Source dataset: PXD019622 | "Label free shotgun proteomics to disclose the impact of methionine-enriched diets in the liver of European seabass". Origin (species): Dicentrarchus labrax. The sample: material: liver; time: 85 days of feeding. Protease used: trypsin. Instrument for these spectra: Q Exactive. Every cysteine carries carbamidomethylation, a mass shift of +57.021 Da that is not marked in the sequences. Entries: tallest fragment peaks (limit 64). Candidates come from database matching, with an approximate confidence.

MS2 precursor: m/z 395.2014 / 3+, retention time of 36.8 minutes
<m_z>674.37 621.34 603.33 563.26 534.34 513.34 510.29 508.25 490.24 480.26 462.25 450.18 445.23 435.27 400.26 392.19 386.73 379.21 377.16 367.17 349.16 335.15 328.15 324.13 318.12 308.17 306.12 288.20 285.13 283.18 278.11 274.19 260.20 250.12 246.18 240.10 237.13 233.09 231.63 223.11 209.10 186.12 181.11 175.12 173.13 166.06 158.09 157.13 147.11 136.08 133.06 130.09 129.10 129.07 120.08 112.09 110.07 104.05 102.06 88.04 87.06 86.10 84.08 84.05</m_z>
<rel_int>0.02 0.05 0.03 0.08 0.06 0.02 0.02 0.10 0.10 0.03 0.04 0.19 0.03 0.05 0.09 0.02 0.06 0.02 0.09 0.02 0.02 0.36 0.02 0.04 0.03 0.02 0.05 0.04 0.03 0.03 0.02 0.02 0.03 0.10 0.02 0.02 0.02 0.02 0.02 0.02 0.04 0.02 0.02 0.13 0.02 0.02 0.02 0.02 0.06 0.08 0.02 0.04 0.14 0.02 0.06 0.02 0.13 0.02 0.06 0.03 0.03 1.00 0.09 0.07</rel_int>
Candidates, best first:
1. EGHALLIDCR - 99%
Mods: only the fixed ones; Chemical formula: C49H82N16O16S; Precursor error: +0.7 ppm; Bond coverage: 6 of 9; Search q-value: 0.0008; Source protein: Galactokinase 1 (galk1, A0A8C4ERE9); Protein positions: 195-204; Taxon: Dicentrarchus labrax; Neutral mass: 1182.582 Da; Residues whose order the peaks leave open: E1-H3, A4-L5
Assigned peaks: 84.05 imm E-H2O, 86.10 imm L/I, 88.04 imm D, 102.06 a1, 110.07 imm H, 112.09 imm R-NH3, 158.09 y1-NH3, 175.12 y1, 181.11 int HA-CO, 209.10 int HA, 306.12 b3-H2O, 318.12 y2-NH3, 324.13 b3, 335.15 y2, 377.16 b4-H2O, 379.21 int GHAL, 435.27 int HALL, 450.18 y3, 480.26 a5, 490.24 b5-H2O, 508.25 b5, 563.26 y4, 603.33 b6-H2O, 621.34 b6